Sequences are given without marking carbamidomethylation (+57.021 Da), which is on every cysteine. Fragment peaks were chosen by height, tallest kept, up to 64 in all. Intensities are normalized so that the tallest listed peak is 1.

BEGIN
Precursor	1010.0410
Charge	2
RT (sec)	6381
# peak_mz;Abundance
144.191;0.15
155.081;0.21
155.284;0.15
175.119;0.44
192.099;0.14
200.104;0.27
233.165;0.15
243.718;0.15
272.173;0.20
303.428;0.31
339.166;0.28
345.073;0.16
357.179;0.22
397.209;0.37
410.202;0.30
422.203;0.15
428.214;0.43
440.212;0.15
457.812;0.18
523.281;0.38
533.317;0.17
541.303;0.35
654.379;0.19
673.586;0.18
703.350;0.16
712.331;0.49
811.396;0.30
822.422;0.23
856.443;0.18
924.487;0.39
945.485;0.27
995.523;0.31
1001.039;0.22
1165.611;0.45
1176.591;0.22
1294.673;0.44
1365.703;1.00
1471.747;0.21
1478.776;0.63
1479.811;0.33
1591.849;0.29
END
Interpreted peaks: y3 = 397.209 | y5 = 712.331 | y6 = 811.396 | y7 = 924.487 | y8 = 995.523 | y10 = 1165.611 | y11 = 1294.673 | y12 = 1365.703 | y13 = 1478.776 | y14 = 1591.849 | b3 = 357.179 | b4 = 428.214 | b5 = 541.303 | b6 = 654.379 | b3-H2O = 339.166 | b4-H2O = 410.202 | b5-H2O = 523.281 | parent-H2O 2+ = 1001.039 | int QA = 200.104
Plausible peptides:
#1 EVQALIAEGIALVWESYK - secure
Theoretical neutral mass: 2018.0724 Da
Precursor error: -2.5 ppm
Explained intensity: 62%
Bond coverage: 11 of 17
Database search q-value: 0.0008
Source protein: Cytoplasmic dynein 1 heavy chain 1 (DYNC1H1, Q14204)
Order not fixed by the main ion series: E1-Q3, G9-I10, W14-E15, S16-K18

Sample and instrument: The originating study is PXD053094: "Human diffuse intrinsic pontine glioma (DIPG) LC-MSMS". This one is from Homo sapiens. Sample conditions: material: anti-Flag immunoprecipitate from whole-cell lysate; extract: Flag affinity pull-down, SDS-PAGE gel bands. Digestion enzyme: trypsin. Spectra from Q Exactive HF, fragmentation method HCD.